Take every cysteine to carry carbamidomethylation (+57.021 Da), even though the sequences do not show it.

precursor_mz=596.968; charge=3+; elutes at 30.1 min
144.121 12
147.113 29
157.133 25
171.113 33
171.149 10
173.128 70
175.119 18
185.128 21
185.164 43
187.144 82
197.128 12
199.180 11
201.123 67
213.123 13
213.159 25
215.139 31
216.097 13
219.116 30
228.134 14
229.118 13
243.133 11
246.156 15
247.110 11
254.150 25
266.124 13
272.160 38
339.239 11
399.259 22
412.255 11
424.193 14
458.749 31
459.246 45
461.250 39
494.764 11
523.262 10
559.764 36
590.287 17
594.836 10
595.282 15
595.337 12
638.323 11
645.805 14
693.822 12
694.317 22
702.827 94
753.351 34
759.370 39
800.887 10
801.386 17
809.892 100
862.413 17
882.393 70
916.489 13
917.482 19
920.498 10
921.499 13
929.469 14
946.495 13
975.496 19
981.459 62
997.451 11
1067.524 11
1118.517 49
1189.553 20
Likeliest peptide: GITINTAHVEYETANR 50%; or GITINTAHVEYQTDAR 35%
More than one peptide fits the precursor and some of the fragments.
Ions assigned for the first candidate:
b2: 171.113
y1: 175.119
IT-CO internal: 187.144
IT-H2O internal: 197.128
VE-CO internal: 201.123
IT internal: 215.139
NT internal: 216.097
IN internal: 228.134
VE internal: 229.118
b3-H2O: 254.150
b3: 272.160
NTAH internal: 424.193
y4: 461.250
y9++: 559.764
y5: 590.287
y10++: 595.282
y11++: 645.805
y12-H2O++: 693.822
y12-NH3++: 694.317
y12++: 702.827
y6: 753.351
y13++: 759.370
y14-H2O++: 800.887
y14-NH3++: 801.386
y14++: 809.892
y7: 882.393
y8: 981.459
y9: 1118.517
y10: 1189.553

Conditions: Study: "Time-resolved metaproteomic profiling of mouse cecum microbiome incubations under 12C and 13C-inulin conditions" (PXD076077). enzyme=trypsin. Precursors were fragmented using HCD; instrument: Orbitrap Fusion.